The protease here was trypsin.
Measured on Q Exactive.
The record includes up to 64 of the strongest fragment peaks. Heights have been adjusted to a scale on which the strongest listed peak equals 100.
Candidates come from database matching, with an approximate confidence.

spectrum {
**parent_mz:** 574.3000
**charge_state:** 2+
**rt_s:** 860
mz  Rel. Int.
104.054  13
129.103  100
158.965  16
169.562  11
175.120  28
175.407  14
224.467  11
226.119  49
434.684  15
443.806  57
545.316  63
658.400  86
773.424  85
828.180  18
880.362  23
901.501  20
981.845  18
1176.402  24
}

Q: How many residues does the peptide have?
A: The peptide has 10 residues.

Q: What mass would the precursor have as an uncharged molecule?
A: Result 1146.585 Da; calc: (m/z − 1.00728) × 2.

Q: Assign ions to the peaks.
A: y1 175.120, y5 545.316, y6 658.400, y7 773.424, imm(M) 104.054

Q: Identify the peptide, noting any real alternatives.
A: MDKDIAGNKR
Reliability: 0.90
Next best: none found

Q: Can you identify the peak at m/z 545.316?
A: The signal at m/z 545.316 corresponds to y5, namely the last 5 residues (AGNKR), charge 1+.

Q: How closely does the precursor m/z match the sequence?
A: From the calculated m/z, 574.2980, an error of +3.4 ppm follows.